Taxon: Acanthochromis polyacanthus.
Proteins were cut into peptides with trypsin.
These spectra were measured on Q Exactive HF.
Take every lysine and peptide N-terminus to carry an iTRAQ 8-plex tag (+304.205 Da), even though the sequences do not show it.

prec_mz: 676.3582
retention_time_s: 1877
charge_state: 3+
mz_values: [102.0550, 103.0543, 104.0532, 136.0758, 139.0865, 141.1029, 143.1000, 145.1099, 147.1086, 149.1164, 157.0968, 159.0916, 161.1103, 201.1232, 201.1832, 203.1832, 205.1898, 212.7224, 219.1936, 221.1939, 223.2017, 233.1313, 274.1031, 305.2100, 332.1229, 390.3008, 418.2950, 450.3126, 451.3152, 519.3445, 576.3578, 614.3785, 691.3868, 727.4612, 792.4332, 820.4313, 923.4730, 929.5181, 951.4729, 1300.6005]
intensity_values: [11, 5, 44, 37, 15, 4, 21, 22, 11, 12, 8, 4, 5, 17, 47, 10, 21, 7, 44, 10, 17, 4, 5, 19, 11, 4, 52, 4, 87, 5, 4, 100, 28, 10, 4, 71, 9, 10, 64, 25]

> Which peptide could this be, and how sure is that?
#1 ITGDEMFSDIYK, 99%

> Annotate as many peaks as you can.
451.32 y1, 614.38 y2, 727.46 y3, 929.52 y5, 418.30 b1, 519.34 b2, 576.36 b3, 691.39 b4, 820.43 b5, 951.47 b6, 1300.60 b9, 390.30 a1, 792.43 a5, 923.47 a6, 274.10 int. TGD, 102.06 imm. E, 104.05 imm. M, 136.08 imm. Y, 305.21 cleaved tag

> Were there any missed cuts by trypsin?
No missed cleavages.

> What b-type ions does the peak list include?
b1, b2, b3, b4, b5, b6 and b9.

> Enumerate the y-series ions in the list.
y1, y2, y3 and y5.